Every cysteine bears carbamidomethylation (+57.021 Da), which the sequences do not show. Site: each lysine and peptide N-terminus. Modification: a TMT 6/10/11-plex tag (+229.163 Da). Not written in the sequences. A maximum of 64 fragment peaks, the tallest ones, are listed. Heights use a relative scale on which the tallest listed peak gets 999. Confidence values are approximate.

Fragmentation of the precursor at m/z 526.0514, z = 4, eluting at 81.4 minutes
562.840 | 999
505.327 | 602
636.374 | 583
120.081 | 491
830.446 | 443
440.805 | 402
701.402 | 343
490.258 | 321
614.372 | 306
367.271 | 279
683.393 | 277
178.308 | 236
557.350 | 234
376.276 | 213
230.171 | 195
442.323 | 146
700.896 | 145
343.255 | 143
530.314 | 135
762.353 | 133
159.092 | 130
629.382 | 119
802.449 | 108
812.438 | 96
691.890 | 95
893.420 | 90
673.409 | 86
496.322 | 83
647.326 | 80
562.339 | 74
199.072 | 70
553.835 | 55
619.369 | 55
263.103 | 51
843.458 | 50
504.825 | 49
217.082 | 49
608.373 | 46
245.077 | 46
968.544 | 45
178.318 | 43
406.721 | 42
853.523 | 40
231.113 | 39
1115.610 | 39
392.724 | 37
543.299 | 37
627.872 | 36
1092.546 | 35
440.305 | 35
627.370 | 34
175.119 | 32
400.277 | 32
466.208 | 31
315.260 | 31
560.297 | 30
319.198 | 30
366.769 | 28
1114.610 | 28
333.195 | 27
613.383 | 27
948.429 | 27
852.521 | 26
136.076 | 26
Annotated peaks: y1 at 376.28, y2++ at 367.27, y3++ at 440.81, y4++ at 505.33, y5++ at 562.84, y6++ at 636.37, y7++ at 700.90, b1 at 343.26, b2 at 442.32, b3 at 557.35, b4 at 614.37, b5 at 701.40, b6 at 830.45, b8 at 1092.55, y4-H2O++ at 496.32, y5-H2O++ at 553.84, y6-H2O++ at 627.37, y7-H2O++ at 691.89, b5-H2O at 683.39, b6-H2O at 812.44, a1 at 315.26, a5 at 673.41, a6 at 802.45, SE-H2O internal at 199.07, SE internal at 217.08, DE internal at 245.08, FD internal at 263.10, imm(F) at 120.08, tag ion at 230.17, y6-H2O++ M+1 at 627.87
Shortlist:
1) IVDGSEFDEFKK - 99%
Elemental formula: C88[13C]12H156N17[15N]3O28
Monoisotopic mass: 2100.1712 Da
Precursor mass error: +2.5 ppm
Matched intensity: 75%
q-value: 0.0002

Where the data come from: The sample analysed here came from Arabidopsis thaliana. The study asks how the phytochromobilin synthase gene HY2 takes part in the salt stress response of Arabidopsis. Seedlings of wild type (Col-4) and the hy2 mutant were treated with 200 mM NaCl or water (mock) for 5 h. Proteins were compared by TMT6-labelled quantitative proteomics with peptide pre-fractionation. Recorded for this sample: strain: Col-4; material: seedlings; genotype: wild type; medium: half-strength Murashige and Skoog, 1% sucrose, agar; fraction: 5. Protein digestion was performed with trypsin. Data were collected with HCD fragmentation on Orbitrap Fusion Lumos.